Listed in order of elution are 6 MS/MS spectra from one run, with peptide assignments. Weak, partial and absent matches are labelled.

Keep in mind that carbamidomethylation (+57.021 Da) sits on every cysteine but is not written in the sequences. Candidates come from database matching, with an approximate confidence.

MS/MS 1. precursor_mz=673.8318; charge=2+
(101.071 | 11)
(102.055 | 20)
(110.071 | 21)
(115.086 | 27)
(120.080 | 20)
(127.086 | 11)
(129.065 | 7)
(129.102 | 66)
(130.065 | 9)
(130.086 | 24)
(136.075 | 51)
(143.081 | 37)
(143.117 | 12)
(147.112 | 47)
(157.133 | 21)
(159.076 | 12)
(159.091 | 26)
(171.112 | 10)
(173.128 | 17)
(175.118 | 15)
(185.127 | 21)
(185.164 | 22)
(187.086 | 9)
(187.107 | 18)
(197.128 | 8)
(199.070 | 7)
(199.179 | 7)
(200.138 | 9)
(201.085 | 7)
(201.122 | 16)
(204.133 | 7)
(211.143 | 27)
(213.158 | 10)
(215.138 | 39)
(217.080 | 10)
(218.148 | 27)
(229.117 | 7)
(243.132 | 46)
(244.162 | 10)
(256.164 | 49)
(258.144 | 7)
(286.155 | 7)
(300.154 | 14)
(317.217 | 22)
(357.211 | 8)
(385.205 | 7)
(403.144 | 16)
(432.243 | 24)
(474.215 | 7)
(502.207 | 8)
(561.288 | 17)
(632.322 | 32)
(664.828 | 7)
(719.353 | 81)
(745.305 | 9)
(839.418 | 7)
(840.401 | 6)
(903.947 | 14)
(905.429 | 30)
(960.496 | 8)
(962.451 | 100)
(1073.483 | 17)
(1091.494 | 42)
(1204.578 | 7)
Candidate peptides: {"AALEGWSGE(me)DVAK": 0.75, "AALEGWSGED(me)VAK": 0.05}
The site of the modification is ambiguous.
Annotated peaks, taking the likeliest candidate: 962.451 y9; 719.353 y7; 129.102 y1-H2O; 256.164 b3; 147.112 y1; 243.132 internal LE; 1091.494 y10; 215.138 internal LE-CO; 143.081 b2; 632.322 y6; 905.429 y8; 218.148 y2; 115.086 a2; 159.091 immonium W; 432.243 y4; 130.086 y1-NH3; 317.217 y3; 185.127 internal AL; 157.133 internal AL-CO; 102.055 immonium E; 1073.483 y10-H2O; 201.122 y2-NH3; 403.144 internal SGE(me)D; 300.154 internal LEG; 143.117 internal VA-CO; 171.112 internal VA; 200.138 y2-H2O; 357.211 a4; 1204.578 y11; 201.085 internal GE(me); 664.828 precursor-H2O(2+); 385.205 b4

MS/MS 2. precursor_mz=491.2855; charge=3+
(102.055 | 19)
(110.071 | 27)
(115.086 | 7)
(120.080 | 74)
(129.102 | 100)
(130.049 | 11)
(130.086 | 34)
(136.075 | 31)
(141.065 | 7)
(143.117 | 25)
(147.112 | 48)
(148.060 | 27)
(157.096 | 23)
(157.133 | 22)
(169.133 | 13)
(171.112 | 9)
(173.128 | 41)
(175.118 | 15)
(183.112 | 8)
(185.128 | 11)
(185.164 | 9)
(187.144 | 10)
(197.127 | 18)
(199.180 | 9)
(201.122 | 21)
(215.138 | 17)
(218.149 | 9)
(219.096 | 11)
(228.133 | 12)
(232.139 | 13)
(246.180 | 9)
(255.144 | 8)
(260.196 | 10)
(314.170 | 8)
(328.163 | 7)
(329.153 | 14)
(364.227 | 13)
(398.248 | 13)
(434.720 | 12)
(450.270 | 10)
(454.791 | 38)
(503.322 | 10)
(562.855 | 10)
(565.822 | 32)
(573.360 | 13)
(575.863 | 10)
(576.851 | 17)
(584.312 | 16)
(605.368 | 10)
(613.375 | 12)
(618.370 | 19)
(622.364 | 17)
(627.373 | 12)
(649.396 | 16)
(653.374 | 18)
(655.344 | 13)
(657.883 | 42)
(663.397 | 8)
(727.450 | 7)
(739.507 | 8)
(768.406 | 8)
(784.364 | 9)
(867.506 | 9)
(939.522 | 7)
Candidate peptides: {"GVAIGNRLLSFAPR picked at isotope +1": 0.35}
Annotated peaks: 129.102 a2; 120.080 immonium F; 657.883 y12(2+); 565.822 y10(2+); 157.096 b2; 622.364 y11(2+); 175.118 y1; 228.133 b3; 255.144 y2-NH3

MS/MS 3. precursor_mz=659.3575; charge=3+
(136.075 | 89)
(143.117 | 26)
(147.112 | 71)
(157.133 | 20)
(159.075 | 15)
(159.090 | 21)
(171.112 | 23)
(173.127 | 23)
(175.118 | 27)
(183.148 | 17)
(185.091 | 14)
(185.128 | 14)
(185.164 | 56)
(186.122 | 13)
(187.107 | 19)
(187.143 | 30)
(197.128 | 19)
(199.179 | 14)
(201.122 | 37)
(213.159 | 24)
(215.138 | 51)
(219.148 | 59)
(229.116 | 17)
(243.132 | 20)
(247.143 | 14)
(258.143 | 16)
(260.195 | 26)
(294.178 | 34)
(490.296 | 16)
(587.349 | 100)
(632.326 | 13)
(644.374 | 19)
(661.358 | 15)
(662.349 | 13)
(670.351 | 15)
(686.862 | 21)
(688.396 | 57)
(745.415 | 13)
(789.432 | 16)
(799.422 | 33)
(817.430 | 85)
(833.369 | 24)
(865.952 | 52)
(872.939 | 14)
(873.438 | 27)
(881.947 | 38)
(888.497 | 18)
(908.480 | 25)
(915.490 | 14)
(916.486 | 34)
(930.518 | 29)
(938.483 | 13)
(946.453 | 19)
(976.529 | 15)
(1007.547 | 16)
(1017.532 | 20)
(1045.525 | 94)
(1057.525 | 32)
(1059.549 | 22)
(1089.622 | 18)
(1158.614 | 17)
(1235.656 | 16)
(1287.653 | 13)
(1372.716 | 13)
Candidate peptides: {"VLGERDFVEIETPTLTR picked at isotope +1": 0.99}
Calculated mass: 1974.0422 Da; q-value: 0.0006; Order not fixed by the main ion series: G3-D6, F7-V8, T14-T16
Annotated peaks: 587.349 y5; 1045.525 b9; 219.148 internal FV-CO; 688.396 y6; 185.164 a2; 215.138 internal TL; 881.947 y15(2+); 201.122 internal VE-CO; 294.178 y5(2+); 916.486 b8; 187.143 internal TL-CO; 930.518 y8; 873.438 y15-NH3(2+); 175.118 y1; 143.117 internal LG-CO; 213.159 b2; 171.112 internal LG; 1017.532 a9; 243.132 internal EI; 197.128 internal TL-H2O; 1158.614 b10; 229.116 internal VE; 490.296 y4; 670.351 b6; 872.939 y15-H2O(2+); 247.143 internal FV; 186.122 y3-H2O(2+); 938.483 y16(2+); 1287.653 b11

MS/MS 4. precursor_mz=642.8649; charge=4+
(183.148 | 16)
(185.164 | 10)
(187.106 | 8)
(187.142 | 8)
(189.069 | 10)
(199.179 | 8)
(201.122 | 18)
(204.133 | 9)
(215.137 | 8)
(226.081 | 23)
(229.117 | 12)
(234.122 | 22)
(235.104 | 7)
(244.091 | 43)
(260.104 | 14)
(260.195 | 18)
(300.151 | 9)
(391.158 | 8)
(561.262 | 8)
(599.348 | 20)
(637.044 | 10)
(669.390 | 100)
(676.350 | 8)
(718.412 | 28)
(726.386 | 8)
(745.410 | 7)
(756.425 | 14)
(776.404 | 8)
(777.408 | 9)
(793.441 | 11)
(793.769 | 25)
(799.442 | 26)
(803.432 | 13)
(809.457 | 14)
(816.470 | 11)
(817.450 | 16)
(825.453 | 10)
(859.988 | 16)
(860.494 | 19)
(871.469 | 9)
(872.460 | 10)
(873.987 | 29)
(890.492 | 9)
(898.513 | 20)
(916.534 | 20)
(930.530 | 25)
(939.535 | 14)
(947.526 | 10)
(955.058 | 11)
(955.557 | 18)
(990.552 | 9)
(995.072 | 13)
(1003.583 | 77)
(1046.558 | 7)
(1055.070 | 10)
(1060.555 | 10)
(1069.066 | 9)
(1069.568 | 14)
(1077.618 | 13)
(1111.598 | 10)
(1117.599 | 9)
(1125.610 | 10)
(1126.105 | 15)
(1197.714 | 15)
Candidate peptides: {"AVENFPISGRGLQPAQIRAMGLLK picked at isotope +2": 0.90}
Calculated mass: 2565.4213 Da; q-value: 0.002; Order not fixed by the main ion series: A1-V2, S8-Q13, P14-M20, L23-K24
Annotated peaks: 669.390 y19(3+); 1003.583 y19(2+); 244.091 internal EN; 718.412 y20(3+); 799.442 y22(3+); 226.081 internal EN-H2O; 898.513 y17(2+); 599.348 y17(3+); 955.557 y18(2+) iso1; 201.122 internal IS; 260.195 y2; 1126.105 y21-NH3(2+) iso1; 1197.714 y11; 260.104 internal AMG; 756.425 y21(3+); 1069.568 b20(2+) iso1; 995.072 y19-NH3(2+); 229.117 internal VE; 955.058 y18(2+); 1060.555 b20-NH3(2+); 189.069 internal MG; 637.044 y18(3+); 1125.610 y21-NH3(2+); 1069.066 b20(2+); 300.151 b3; 676.350 b13-H2O(2+); 187.142 y3(2+); 391.158 internal ENF; 561.262 b5

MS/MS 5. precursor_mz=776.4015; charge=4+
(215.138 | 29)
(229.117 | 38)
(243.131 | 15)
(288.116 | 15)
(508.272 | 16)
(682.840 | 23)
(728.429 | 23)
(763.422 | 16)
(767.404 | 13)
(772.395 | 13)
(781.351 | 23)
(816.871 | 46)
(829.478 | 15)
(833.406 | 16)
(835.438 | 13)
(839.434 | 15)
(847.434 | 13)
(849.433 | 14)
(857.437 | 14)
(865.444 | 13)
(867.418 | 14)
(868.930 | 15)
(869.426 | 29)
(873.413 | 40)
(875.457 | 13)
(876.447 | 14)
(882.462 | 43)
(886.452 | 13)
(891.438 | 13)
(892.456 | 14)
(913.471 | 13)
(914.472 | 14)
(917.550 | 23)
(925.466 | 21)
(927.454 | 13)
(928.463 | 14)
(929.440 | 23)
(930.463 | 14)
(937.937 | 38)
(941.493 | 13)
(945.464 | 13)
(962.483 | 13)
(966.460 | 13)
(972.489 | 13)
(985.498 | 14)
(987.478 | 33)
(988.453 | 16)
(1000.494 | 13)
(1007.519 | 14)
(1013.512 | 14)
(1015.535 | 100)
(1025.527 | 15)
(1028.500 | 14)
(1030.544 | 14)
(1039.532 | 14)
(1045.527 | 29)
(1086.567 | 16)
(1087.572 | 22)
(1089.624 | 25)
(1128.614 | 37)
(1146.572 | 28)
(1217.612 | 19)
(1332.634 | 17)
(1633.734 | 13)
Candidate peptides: {"KAGVVSSVTADIVEIANDDATYSSYRLEK picked at isotope +1": 0.90}
Calculated mass: 3100.5564 Da; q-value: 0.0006; Order not fixed by the main ion series: K1-V8, A10-D11, N17-D18, S23-K29
Annotated peaks: 1015.535 b11; 816.871 y14(2+); 882.462 y7; 873.413 y15(2+); 229.117 internal DI; 937.937 y16(2+); 1128.614 b12; 987.478 y17(2+); 215.138 internal EI-CO; 1045.527 y8; 1146.572 y9; 728.429 b8; 781.351 y13(2+); 1217.612 y10; 1332.634 y11; 508.272 b11(2+); 288.116 internal TAD; 829.478 b9; 243.131 internal EI; 1028.500 y8-NH3; 876.447 b18-H2O(2+); 865.444 y7-NH3

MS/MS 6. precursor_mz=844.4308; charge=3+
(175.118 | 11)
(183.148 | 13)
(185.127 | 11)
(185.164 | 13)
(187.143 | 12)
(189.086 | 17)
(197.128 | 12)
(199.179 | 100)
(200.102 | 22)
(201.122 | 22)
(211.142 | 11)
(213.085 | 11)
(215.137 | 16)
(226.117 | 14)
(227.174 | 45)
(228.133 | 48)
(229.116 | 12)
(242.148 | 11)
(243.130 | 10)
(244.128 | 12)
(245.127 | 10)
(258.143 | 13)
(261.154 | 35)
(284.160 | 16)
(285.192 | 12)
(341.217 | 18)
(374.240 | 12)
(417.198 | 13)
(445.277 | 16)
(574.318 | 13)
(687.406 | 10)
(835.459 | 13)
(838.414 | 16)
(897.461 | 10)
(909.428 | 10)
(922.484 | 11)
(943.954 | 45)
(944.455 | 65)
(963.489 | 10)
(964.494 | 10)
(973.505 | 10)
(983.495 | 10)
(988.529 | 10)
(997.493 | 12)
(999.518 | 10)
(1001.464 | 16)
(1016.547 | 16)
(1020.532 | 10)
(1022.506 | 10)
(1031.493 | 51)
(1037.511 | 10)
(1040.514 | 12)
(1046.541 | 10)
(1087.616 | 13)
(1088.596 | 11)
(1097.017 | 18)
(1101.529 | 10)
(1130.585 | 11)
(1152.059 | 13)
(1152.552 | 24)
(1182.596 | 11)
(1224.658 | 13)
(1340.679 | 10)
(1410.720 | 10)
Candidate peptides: {"LITSLDPDTYADHASEIIEAINK picked at isotope +2": 0.99}
Calculated mass: 2528.2646 Da; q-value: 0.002; Order not fixed by the main ion series: S4-L5, P7-Y10, A11-D12, S15-I17, N22-K23
Annotated peaks: 199.179 a2; 944.455 y17(2+) iso1; 227.174 b2; 943.954 y17(2+); 261.154 y2; 1152.552 y21(2+) iso1; 1016.547 y9; 445.277 y4; 1001.464 y18(2+); 1224.658 y11; 1152.059 y21(2+); 1087.616 y10; 574.318 y5; 417.198 internal TSLD; 374.240 y3; 244.128 y2-NH3; 1410.720 y13; 1101.529 y20(2+); 687.406 y6; 999.518 y9-NH3

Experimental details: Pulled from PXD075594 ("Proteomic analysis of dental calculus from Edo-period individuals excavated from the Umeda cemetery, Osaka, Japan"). Palaeoproteomic analysis of dental calculus from premodern commoners buried in an urban cemetery, used to identify dietary proteins and assess the accessibility of food items. Calculus from each individual was extracted separately, and EDTA and pellet fractions were analysed by LC-MS/MS alongside bone collagen stable isotope analysis. Conditions of this sample: organism: Homo sapiens; material: dental calculus (archaeological). The digestion used trypsin. Measured on Q Exactive Plus (HCD).